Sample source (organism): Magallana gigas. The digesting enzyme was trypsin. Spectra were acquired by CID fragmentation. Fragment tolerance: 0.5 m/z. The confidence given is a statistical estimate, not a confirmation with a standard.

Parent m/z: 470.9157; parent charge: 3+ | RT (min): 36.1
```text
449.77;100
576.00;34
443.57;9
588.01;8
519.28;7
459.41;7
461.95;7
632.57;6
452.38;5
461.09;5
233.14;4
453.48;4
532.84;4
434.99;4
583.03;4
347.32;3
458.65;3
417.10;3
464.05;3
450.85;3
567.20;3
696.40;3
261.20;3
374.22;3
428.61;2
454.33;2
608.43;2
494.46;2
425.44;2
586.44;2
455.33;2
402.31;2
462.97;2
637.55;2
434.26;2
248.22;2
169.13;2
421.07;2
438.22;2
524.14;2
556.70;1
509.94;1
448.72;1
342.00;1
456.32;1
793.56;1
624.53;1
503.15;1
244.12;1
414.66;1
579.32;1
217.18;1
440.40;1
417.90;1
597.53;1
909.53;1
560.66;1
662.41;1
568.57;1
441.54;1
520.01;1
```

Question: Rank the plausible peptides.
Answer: M[+15.9949]LLKEGDNFVTK (99%)

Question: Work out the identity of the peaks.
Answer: 347.32 [y3], 494.46 [y4], 608.43 [y5], 519.28 [y9 2+], 576.00 [y10 2+], 632.57 [y11 2+], 261.20 [b2], 374.22 [b3], 402.31 [b7 2+], 459.41 [b8 2+], 532.84 [b9 2+], 233.14 [a2]

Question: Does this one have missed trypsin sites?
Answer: Yes, 1; the enzyme did not cut after K4.

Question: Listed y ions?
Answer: y3, y4, y5, y9, y10 and y11.